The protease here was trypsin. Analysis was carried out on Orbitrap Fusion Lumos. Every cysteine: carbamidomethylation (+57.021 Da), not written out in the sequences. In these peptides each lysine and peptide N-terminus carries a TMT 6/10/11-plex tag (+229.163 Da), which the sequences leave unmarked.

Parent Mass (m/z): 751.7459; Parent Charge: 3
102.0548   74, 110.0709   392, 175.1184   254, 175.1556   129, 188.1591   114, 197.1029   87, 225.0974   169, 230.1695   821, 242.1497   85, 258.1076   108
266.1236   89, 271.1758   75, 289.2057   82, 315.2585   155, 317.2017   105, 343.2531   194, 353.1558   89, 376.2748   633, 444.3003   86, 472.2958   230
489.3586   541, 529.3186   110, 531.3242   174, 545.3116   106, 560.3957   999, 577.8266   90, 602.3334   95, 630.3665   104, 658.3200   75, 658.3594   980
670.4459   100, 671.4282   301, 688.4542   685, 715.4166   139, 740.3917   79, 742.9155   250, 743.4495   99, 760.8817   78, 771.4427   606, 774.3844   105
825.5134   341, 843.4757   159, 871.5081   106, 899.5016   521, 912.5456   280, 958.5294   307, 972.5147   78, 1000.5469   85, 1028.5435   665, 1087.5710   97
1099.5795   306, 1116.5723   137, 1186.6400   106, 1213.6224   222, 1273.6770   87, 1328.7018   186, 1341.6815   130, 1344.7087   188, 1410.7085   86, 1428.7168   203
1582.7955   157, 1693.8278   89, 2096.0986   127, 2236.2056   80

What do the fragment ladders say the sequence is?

The precursor at m/z 751.7459, charge 3+, has a neutral mass of 2252.216 Da.

The y series is read from the C-terminus and starts from water plus a proton (19.018):
y1 376.2748: +357.2570 = K(+229.16)
y2 489.3586: +113.0838 = L/I
y3 560.3957: +71.0371 = A
y4 688.4542: +128.0585 = Q
y5 825.5134: +137.0592 = H
y6 912.5456: +87.0322 = S
Taking the last y ion from MH+ leaves 1340.68 = a gap, not read here

The b-ion series, read from the N-terminus, with a start of 1.007 (one proton):
b1 343.2531: +342.2458 = L/I with the terminal +229.16
b2 472.2958: +129.0427 = E
b3 529.3186: +57.0228 = G
b4 658.3594: +129.0408 = E
b5 771.4427: +113.0833 = L/I
b6 899.5016: +128.0589 = Q
b7 1028.5435: +129.0419 = E
b8 1099.5795: +71.0360 = A
b9 1213.6224: +114.0429 = N
b10 1341.6815: +128.0591 = Q
b11 1428.7168: +87.0353 = S
b13 1693.8278: +265.1110 = a gap, perhaps H + Q
Beyond the last b ion, up to the whole peptide (MH+, less water): 541.38 = a gap, not read here

Sequence matched: LEGELQEANQSHQALK (theoretical mass 2252.217 Da). The masses do not tell L from I, so that choice is not read from the ladders.

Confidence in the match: very strong
Peak identities:
m/z 376.2748: y1
m/z 489.3586: y2
m/z 560.3957: y3
m/z 688.4542: y4
m/z 825.5134: y5
m/z 912.5456: y6
m/z 577.8266: y8 2+
m/z 343.2531: b1
m/z 472.2958: b2
m/z 529.3186: b3
m/z 658.3594: b4
m/z 771.4427: b5
m/z 899.5016: b6
m/z 1028.5435: b7
m/z 1099.5795: b8
m/z 1213.6224: b9
m/z 1341.6815: b10
m/z 1428.7168: b11
m/z 1693.8278: b13
m/z 670.4459: y4-H2O
m/z 671.4282: y4-NH3
m/z 1410.7085: b11-H2O
m/z 774.3844: b12-H2O 2+
m/z 315.2585: a1
m/z 444.3003: a2
m/z 630.3665: a4
m/z 743.4495: a5
m/z 871.5081: a6
m/z 1000.5469: a7
m/z 197.1029: internal SH-CO
m/z 225.0974: internal SH
m/z 242.1497: internal LQ
m/z 258.1076: internal QE
m/z 266.1236: internal HQ
m/z 353.1558: internal QSH
m/z 102.0548: immonium E
m/z 110.0709: immonium H
m/z 230.1695: intact tag